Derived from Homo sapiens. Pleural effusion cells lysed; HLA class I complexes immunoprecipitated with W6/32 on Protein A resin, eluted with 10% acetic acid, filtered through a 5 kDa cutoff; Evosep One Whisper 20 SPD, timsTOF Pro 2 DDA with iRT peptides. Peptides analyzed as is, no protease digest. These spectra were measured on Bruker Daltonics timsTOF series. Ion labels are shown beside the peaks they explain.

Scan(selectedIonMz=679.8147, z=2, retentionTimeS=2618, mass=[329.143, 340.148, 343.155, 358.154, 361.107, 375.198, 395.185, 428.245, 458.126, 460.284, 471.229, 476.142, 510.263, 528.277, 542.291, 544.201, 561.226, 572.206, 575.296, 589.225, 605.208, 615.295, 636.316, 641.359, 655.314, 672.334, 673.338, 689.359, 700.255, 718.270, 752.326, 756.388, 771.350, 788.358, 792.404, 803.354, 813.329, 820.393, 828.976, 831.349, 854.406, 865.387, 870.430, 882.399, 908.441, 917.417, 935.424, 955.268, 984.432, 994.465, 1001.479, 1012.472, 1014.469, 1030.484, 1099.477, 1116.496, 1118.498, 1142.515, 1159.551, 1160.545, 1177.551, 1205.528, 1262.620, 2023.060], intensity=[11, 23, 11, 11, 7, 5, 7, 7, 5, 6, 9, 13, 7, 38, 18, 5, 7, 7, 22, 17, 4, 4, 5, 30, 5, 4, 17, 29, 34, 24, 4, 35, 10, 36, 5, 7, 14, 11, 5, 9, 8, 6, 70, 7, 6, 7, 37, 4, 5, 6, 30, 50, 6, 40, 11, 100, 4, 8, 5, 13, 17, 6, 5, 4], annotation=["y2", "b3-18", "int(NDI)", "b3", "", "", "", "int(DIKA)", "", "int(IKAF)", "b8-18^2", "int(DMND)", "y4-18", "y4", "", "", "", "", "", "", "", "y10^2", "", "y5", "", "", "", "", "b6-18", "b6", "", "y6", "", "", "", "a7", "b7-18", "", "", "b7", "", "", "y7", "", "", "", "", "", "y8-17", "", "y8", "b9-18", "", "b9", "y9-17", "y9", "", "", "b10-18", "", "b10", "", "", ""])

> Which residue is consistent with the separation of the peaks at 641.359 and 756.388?
The distance between the peaks is 115.029, which fits the residue mass of aspartate (D), 115.027.

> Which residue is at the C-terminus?
The residue is tyrosine (Y).

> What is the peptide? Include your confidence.
EIDMNDIKAFY [0.99]

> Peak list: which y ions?
y2, y4, y5, y6, y7, y8, y9 and y10.

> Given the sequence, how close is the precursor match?
Referenced to the computed m/z of 679.8185, the error is -5.6 ppm.